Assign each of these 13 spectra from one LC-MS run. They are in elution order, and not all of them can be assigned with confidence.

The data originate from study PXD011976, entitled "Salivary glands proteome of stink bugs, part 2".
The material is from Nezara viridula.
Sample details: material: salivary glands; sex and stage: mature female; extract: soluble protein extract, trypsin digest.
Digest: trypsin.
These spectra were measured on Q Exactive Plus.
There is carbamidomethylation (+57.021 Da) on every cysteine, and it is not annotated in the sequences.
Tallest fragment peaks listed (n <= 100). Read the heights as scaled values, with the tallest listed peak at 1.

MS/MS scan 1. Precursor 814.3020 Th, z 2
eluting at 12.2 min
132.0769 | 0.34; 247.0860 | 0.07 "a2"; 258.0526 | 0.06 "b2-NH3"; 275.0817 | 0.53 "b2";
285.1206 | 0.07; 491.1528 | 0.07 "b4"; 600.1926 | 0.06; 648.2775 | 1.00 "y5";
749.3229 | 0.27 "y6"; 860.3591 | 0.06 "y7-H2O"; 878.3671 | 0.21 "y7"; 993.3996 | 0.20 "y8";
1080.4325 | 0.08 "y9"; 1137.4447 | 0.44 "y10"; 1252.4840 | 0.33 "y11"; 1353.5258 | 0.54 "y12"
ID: NCTDGSDETPECSR (very high)
Mods: only the fixed ones; Bond coverage: 8 of 13; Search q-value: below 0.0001; Neutral mass: 1626.589 Da

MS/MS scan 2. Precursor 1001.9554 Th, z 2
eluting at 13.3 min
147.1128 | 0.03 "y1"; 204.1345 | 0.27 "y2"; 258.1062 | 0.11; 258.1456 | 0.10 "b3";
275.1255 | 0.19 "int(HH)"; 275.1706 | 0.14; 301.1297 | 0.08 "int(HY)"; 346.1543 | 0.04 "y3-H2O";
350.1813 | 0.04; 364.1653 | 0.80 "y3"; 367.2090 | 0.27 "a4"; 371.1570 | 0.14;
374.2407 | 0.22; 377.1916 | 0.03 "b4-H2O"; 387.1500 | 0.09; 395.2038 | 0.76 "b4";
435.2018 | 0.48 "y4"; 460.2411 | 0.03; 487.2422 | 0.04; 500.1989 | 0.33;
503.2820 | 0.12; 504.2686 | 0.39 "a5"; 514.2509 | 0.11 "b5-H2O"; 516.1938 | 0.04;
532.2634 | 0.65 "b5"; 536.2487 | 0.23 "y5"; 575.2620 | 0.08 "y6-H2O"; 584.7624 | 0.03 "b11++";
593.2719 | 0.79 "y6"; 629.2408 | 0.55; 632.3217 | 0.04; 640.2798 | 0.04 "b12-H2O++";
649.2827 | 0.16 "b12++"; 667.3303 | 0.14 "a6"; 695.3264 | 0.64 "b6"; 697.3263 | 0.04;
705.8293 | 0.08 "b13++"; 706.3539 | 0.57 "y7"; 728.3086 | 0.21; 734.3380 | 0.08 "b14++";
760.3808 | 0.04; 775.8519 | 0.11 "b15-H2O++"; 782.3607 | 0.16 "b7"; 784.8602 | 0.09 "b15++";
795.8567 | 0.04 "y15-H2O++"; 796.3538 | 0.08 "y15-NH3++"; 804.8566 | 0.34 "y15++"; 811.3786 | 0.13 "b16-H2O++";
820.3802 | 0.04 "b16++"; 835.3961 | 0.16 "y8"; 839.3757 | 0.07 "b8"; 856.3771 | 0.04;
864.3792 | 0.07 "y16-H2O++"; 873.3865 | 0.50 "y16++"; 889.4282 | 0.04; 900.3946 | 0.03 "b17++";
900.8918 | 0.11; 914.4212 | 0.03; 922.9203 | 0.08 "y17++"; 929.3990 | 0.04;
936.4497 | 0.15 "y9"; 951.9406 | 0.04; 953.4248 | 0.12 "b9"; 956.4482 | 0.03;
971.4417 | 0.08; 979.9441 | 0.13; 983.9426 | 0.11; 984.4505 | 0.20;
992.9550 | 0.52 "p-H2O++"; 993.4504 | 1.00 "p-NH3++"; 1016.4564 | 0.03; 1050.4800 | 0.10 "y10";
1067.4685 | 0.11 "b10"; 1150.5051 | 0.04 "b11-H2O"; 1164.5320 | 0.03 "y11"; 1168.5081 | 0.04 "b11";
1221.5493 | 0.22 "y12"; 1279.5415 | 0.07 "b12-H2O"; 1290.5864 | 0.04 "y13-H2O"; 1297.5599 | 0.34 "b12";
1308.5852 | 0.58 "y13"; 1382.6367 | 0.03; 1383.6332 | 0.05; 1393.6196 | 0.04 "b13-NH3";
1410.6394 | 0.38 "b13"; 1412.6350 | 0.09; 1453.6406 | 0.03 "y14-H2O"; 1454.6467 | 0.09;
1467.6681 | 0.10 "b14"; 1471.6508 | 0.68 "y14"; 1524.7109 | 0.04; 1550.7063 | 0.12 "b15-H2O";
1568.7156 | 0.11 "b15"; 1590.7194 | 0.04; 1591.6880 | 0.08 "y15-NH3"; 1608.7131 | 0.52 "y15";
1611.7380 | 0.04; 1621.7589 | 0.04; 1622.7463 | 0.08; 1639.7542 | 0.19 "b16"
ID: TGVHHYSGNNTELGTACGK (very high)
Mods: only the fixed ones; Bond coverage: 17 of 18; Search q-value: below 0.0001; Neutral mass: 2001.896 Da

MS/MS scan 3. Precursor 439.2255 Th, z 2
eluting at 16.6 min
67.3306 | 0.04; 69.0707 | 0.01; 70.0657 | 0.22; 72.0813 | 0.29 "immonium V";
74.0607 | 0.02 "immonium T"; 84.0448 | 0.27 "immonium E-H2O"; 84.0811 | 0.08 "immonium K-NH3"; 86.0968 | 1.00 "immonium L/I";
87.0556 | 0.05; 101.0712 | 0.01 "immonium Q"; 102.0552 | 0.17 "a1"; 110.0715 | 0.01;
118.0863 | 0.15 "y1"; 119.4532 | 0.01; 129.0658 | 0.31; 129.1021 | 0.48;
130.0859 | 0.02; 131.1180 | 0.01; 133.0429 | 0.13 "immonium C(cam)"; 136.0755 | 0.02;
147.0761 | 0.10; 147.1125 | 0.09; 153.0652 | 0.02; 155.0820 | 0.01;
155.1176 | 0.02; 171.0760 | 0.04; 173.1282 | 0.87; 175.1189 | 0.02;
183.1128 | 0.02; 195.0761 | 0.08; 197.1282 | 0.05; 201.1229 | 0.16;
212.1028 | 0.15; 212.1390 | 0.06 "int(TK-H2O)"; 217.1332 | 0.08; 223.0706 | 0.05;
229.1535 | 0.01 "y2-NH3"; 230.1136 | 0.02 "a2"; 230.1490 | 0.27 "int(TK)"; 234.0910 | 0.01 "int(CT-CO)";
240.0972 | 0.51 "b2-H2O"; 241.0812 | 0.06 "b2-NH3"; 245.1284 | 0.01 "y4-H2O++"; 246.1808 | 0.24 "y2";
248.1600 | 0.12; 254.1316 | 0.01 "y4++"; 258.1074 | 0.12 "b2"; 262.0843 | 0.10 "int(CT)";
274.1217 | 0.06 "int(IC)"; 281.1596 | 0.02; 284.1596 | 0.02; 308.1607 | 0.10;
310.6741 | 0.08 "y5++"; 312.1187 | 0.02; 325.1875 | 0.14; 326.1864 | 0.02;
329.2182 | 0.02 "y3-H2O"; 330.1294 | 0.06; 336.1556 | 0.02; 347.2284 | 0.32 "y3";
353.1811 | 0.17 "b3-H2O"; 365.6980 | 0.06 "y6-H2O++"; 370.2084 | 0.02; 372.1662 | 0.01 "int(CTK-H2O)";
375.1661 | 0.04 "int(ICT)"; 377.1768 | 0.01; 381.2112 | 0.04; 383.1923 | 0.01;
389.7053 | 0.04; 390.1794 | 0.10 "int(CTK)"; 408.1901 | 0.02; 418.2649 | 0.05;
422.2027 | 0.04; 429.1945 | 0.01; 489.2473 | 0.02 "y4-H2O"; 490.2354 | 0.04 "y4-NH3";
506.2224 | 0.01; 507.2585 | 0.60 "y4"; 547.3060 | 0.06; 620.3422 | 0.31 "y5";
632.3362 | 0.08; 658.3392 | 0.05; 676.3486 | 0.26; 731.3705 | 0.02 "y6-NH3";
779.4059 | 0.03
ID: EQICTKV (high)
Mods: only the fixed ones; Bond coverage: 5 of 6; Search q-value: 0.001; Neutral mass: 876.436 Da

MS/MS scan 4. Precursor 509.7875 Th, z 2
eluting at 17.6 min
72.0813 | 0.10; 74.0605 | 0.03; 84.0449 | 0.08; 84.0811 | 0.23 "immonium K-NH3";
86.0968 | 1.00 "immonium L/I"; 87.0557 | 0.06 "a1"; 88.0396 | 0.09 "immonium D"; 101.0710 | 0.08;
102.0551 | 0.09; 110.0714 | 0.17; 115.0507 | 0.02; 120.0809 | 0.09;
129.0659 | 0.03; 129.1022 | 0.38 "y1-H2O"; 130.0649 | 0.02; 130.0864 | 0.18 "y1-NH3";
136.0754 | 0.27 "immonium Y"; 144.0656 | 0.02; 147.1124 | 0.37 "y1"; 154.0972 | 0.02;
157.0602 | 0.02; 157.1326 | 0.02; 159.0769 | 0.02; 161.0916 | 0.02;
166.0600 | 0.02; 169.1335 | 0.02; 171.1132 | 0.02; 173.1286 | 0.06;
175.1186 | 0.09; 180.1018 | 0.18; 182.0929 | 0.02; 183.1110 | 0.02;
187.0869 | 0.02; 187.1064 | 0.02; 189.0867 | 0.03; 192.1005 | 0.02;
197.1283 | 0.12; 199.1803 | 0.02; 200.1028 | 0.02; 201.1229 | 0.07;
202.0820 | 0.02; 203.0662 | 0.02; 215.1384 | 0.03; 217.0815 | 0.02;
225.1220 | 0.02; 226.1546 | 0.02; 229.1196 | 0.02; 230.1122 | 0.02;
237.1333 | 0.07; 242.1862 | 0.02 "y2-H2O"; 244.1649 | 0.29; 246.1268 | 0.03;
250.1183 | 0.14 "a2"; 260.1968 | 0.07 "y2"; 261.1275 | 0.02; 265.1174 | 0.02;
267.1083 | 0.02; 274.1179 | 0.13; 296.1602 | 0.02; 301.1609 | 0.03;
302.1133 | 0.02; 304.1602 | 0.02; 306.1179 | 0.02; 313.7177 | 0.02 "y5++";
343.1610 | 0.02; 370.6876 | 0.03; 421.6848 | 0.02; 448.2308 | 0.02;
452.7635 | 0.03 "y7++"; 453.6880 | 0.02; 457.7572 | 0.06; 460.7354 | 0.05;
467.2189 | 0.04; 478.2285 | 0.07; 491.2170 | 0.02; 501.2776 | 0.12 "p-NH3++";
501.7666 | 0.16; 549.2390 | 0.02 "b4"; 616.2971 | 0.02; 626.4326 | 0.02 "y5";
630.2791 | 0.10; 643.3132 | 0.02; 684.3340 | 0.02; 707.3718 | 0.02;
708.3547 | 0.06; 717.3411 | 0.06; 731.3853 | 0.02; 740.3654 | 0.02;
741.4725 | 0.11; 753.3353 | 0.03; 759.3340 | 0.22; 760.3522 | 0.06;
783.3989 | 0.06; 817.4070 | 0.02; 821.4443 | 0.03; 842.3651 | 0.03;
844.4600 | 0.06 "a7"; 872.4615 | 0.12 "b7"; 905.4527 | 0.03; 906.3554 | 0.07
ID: NYDRPILK (moderate)
Neutral mass: 1017.560 Da

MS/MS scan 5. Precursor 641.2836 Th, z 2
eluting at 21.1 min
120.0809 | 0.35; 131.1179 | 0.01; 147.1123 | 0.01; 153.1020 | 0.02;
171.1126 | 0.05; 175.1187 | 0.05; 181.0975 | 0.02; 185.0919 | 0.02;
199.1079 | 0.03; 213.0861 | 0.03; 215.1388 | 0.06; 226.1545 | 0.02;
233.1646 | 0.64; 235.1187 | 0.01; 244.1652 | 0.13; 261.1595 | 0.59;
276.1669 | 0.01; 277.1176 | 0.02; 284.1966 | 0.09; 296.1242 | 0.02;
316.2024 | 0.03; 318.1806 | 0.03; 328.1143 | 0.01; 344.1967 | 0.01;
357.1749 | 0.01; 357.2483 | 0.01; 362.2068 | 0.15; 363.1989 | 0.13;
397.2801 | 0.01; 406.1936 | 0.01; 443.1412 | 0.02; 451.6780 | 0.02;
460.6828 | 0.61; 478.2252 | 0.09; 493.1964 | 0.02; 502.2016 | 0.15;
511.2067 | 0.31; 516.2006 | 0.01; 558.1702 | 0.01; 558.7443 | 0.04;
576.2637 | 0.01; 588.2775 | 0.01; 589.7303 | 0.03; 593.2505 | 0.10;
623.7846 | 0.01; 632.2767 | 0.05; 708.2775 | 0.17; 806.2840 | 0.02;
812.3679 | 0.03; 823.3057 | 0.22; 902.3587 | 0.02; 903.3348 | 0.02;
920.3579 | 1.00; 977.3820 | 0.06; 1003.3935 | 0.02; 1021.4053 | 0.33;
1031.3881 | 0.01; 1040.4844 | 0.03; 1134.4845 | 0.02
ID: no reliable match
Neutral mass: 1280.553 Da

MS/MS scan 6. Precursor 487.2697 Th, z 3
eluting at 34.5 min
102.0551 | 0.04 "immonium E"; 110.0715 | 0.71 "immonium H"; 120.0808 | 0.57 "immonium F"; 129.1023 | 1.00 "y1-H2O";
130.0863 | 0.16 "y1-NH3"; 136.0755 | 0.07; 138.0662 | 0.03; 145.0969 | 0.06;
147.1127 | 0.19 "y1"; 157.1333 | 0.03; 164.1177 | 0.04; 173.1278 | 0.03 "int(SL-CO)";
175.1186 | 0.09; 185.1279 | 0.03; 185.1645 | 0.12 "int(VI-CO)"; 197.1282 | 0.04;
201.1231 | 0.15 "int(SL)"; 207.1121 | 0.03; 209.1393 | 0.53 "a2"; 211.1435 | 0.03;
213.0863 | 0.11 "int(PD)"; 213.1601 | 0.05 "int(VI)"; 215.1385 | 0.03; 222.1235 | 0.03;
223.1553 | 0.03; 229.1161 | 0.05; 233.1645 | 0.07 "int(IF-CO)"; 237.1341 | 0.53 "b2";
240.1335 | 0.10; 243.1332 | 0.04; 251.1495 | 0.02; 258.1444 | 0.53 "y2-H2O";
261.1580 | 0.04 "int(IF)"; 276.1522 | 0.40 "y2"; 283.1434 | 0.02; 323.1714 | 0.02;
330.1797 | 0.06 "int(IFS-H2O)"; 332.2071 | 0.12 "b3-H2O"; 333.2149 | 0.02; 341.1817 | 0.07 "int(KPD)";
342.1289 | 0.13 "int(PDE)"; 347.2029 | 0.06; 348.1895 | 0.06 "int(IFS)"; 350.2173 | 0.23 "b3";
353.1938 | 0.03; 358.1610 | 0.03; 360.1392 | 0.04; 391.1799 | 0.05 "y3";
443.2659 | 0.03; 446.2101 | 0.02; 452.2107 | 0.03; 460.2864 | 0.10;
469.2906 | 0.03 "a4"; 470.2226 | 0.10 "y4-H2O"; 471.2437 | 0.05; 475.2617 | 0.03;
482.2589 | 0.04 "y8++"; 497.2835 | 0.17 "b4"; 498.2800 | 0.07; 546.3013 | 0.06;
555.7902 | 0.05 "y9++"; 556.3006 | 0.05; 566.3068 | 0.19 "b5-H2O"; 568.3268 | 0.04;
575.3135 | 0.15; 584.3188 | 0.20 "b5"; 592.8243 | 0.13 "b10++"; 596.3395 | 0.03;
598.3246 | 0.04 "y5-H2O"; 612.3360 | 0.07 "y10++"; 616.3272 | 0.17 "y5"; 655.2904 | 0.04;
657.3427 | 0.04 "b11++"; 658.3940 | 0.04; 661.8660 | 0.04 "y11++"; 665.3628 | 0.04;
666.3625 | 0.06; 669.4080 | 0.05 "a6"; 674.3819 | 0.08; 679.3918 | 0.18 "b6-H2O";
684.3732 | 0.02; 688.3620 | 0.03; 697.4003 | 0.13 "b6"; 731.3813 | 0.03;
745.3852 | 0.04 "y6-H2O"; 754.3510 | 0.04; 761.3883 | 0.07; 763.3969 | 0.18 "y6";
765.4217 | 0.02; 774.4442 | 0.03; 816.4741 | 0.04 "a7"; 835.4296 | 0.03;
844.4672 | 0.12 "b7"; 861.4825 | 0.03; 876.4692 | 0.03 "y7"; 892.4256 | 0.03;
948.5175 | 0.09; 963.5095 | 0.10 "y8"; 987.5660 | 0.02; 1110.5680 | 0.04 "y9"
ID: HVIFSLFKPDEK (very high)
Mods: none; Bond coverage: 10 of 11; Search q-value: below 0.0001; Neutral mass: 1458.787 Da
Likely interfering peptide: VPVSNVSVVDLTAR/3 at m/z 485.94, with y1 175.12, b2 197.13, y3 347.20, y4 460.29, y5 575.31, b6 596.34, y6 674.38

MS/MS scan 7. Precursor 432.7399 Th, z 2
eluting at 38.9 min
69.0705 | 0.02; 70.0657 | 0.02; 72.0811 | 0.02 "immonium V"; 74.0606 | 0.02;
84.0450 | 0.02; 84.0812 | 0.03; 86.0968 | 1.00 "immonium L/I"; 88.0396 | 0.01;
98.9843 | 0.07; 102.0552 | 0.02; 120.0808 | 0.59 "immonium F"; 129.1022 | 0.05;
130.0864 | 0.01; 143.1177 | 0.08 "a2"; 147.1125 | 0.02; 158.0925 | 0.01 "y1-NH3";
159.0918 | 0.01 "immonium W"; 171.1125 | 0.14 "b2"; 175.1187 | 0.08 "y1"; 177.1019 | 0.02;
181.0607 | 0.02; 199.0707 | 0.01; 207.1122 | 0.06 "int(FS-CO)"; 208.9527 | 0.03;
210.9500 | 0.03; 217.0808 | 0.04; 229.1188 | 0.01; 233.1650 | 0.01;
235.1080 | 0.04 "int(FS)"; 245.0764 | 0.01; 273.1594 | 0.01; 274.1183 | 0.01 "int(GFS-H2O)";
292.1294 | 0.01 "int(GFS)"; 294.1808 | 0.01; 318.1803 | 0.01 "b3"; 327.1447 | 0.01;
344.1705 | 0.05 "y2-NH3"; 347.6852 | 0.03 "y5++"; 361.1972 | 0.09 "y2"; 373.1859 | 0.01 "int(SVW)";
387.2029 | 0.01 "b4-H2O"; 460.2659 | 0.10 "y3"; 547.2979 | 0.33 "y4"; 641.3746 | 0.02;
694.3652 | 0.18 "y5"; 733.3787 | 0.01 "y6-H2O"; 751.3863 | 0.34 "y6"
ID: LGFSVWR (very high)
Mods: none; Bond coverage: 6 of 6; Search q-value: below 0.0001; Neutral mass: 863.465 Da

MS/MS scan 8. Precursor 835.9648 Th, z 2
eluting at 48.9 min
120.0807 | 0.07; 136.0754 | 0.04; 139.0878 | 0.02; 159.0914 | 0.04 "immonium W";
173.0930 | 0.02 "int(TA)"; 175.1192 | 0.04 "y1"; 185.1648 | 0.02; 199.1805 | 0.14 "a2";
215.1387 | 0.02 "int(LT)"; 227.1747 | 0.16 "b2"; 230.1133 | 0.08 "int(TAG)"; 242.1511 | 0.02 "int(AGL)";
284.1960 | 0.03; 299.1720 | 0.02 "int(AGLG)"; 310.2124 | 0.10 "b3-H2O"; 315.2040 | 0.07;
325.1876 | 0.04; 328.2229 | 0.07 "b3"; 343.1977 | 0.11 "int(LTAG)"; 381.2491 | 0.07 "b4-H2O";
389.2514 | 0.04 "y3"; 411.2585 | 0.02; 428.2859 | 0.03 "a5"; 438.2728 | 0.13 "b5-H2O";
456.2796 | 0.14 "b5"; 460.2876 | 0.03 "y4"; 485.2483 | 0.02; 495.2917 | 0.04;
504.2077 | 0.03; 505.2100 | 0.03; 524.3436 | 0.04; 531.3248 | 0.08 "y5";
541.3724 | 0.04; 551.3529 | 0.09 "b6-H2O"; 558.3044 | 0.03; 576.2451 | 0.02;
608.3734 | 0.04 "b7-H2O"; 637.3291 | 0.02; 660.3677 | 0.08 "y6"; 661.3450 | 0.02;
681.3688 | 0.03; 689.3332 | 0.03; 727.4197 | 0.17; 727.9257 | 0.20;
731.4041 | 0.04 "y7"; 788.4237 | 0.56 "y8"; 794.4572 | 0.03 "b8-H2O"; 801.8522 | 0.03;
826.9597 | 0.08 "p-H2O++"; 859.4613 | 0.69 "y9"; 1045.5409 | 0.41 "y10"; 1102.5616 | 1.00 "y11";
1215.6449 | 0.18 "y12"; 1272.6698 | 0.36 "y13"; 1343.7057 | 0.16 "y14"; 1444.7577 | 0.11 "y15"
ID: LLTAGLGWAGAEAALTR (very high)
Mods: none; Bond coverage: 14 of 16; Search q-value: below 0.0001; Neutral mass: 1669.915 Da

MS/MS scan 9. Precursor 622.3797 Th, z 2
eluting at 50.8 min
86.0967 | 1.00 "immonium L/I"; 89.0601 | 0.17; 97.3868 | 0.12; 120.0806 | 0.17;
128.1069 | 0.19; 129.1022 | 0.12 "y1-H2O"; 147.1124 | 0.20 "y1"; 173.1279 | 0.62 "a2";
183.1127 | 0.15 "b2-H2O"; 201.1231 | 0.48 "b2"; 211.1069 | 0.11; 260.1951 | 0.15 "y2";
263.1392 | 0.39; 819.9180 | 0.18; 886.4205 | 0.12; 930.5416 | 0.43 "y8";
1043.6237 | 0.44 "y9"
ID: VTLDLESIIIK (high)
Mods: none; Bond coverage: 4 of 10; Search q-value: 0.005; Neutral mass: 1242.745 Da

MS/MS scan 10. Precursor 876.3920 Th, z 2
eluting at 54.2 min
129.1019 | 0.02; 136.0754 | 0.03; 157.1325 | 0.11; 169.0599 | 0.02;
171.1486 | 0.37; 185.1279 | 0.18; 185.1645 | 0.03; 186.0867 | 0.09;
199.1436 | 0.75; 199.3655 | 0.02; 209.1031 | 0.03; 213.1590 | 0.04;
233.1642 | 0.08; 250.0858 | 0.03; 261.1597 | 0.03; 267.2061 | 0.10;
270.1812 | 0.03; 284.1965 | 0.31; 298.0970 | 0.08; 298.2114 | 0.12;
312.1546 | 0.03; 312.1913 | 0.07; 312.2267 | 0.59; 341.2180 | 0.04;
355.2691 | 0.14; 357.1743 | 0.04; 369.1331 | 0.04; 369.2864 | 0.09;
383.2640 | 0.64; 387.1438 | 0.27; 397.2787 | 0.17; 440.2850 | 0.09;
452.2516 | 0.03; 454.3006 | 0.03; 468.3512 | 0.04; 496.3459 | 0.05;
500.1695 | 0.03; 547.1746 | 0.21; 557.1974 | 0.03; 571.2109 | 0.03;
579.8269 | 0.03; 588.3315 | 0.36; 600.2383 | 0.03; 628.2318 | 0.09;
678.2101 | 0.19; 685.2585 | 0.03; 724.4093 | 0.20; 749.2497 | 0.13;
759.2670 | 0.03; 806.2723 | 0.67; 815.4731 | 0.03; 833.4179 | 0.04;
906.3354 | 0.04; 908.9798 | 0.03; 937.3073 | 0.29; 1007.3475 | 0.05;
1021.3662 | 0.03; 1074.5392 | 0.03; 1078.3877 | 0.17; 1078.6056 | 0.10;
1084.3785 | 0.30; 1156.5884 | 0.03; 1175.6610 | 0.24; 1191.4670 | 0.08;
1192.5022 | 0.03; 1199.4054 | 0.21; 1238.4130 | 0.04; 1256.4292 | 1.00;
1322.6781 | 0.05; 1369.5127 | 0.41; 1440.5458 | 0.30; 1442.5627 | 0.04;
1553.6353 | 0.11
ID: not identified
Neutral mass: 1750.769 Da

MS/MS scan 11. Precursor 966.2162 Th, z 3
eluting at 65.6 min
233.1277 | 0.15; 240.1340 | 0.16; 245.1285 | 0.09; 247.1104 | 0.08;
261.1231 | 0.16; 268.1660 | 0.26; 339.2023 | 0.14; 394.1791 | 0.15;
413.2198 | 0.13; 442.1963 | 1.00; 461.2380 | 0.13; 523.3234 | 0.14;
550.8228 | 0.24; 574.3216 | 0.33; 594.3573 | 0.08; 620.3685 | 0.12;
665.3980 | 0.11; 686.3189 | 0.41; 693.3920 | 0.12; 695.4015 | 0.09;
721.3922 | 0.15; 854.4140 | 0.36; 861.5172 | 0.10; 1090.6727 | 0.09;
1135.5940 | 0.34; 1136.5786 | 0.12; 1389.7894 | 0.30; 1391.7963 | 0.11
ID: not identified
Neutral mass: 2895.627 Da

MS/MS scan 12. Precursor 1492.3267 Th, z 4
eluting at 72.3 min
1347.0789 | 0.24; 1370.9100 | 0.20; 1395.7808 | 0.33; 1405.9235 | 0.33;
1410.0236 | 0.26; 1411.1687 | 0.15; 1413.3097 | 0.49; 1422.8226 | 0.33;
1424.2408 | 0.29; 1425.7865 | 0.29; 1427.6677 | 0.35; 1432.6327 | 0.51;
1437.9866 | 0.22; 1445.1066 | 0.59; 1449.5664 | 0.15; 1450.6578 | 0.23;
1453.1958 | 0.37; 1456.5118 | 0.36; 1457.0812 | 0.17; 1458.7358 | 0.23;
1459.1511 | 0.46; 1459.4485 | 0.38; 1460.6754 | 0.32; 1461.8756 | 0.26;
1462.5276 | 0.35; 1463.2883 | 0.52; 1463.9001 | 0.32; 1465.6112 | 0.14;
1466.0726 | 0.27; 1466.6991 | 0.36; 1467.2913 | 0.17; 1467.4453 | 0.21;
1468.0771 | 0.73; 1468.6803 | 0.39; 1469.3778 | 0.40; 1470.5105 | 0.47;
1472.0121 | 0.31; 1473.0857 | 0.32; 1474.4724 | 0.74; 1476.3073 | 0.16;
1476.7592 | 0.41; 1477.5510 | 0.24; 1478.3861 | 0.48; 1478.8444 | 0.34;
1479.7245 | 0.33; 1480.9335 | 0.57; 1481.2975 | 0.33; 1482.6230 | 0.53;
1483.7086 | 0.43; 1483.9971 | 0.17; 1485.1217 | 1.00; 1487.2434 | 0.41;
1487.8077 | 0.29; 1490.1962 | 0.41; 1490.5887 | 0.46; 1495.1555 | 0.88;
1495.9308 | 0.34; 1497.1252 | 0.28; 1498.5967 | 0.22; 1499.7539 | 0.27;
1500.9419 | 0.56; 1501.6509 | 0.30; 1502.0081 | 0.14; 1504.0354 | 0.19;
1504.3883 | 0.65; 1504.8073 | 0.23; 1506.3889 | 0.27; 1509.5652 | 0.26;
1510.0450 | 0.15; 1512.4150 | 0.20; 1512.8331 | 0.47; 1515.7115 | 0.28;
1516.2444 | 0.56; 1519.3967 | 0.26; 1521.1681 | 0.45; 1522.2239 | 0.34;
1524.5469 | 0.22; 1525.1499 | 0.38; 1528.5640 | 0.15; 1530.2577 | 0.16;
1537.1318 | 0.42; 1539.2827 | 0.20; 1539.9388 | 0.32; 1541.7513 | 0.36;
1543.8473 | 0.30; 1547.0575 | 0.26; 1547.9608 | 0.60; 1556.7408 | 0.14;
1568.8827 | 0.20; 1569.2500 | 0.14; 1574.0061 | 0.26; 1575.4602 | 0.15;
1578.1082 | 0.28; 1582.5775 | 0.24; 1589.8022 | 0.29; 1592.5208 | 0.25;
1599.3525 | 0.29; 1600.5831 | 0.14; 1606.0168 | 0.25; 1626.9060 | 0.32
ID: unidentified
Neutral mass: 5965.278 Da

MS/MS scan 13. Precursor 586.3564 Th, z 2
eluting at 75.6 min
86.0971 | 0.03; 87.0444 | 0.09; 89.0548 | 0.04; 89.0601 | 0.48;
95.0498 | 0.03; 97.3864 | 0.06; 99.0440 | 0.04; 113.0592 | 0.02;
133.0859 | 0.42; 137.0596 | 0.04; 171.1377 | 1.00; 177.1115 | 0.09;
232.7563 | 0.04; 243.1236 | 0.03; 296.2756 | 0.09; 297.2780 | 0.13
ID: no peptide assigned
Neutral mass: 1170.698 Da